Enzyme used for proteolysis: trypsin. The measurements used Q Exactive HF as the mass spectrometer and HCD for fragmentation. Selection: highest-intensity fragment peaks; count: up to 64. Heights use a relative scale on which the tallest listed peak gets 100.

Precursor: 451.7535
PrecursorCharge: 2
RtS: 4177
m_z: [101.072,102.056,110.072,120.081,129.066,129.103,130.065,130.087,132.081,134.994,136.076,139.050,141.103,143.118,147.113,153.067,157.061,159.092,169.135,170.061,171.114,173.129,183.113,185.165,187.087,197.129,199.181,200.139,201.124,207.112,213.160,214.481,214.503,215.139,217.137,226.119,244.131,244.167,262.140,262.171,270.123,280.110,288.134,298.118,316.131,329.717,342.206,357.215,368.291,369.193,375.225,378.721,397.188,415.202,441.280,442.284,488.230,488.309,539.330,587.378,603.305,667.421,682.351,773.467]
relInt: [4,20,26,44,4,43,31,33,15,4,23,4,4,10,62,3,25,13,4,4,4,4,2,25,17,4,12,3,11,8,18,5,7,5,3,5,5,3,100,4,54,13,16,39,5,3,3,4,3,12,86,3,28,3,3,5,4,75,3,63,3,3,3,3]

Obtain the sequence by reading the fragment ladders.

The precursor sits at m/z 451.7535 with charge 2+, so the neutral mass is 901.492 Da.

y ladder, starting at 19.018 for water plus a proton, read from the C-terminus:
y1 147.113: +128.095 = K
y2 262.140: +115.027 = D
y3 375.225: +113.085 = L/I
y4 488.309: +113.084 = L/I
y5 587.378: +99.069 = V
y6 773.467: +186.089 = W
The last y ion falls 129.03 short of MH+, which corresponds to E

b ions, from the N-terminus, starting at a proton (1.007):
b2 316.131: +315.124 = possibly E + W (order not shown)
b3 415.202: +99.071 = V

For the matched peptide, EWVIIDK, the calculated mass is 901.491 Da. These steps cannot tell L from I.

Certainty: 95%
Assigned peaks:
102.06  a1
129.10  y1-H2O
130.09  y1-NH3
147.11  y1
159.09  imm(W)
185.17  int. VI-CO
213.16  int. VI
244.13  y2-H2O
262.14  y2
288.13  a2
298.12  b2-H2O
316.13  b2
342.21  int. IID
357.22  y3-H2O
375.23  y3
378.72  y6-NH3++
397.19  b3-H2O
415.20  b3
488.31  y4
587.38  y5
773.47  y6